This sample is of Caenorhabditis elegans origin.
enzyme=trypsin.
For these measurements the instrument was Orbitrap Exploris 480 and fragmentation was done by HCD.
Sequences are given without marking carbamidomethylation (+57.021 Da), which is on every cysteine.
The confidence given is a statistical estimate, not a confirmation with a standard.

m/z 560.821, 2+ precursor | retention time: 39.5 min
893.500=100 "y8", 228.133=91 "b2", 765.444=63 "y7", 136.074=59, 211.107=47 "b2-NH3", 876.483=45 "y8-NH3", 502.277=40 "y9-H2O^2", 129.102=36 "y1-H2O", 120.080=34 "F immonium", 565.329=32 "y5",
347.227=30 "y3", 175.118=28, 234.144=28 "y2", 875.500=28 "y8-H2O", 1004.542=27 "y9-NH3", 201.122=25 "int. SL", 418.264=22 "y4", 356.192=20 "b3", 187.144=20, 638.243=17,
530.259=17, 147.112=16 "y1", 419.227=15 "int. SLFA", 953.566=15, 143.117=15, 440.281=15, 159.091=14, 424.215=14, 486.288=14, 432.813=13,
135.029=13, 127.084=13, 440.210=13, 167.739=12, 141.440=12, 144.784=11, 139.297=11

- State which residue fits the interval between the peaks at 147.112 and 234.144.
  Gap 87.032: serine (S), residue mass 87.032.

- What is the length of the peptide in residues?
  10 residues in total.

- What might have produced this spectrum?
  VQQSLFALSK (99%)

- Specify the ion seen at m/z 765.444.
  The ion at m/z 765.444 is y7, corresponding to the last 7 residues (SLFALSK), charge 1+.